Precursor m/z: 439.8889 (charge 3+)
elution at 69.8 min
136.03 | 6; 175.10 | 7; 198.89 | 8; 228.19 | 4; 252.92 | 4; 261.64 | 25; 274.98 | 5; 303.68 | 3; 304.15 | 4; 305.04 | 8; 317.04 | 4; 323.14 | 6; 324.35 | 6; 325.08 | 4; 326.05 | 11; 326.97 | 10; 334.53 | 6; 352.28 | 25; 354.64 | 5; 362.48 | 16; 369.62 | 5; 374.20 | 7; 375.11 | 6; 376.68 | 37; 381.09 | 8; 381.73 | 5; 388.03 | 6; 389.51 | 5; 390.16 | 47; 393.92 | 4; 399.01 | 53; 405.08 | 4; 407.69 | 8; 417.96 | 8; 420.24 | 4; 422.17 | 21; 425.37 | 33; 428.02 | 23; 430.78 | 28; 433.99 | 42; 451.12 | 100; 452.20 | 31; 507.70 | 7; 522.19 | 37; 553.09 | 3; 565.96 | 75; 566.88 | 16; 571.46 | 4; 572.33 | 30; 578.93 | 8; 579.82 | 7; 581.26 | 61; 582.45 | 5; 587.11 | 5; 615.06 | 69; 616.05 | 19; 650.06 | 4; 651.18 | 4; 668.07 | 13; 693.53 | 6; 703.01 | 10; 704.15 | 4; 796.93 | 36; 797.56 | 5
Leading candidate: (tmtpro)-FYHDFER
Posterior probability: 99%
Chemical formula: C56[13C]7H85N13[15N]2O16 | Theoretical neutral mass: 1316.6474 Da | Error: -1.9 ppm | Intensity explained: 40% | Backbone bonds with an ion: 5 of 6 | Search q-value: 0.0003 | Residues the ladder does not order: F1-Y2
What each peak is:
451.12,y3
565.96,y4
703.01,y5
352.28,y5^2
615.06,b2
376.68,b3^2
507.70,b5^2
572.33,b6^2
587.11,a2
452.20,y3+i
566.88,y4+i
616.05,b2+i
704.15,y5+i

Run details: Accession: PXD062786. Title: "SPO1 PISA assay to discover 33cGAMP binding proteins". Organism of origin: Bacillus phage SPO1. Sample details: material: phage-infected cell lysate; extract: soluble protein after heat treatment (PISA); multiplexed conditions: buffer control, 3′3′-cGAMP 200 µM, 3′3′-cGG 200 µM; heat gradient 48–58 °C. Proteolysis was carried out with trypsin. MS2 spectra: CID, acquired on Orbitrap Eclipse. Fragment tolerance: 0.5 m/z.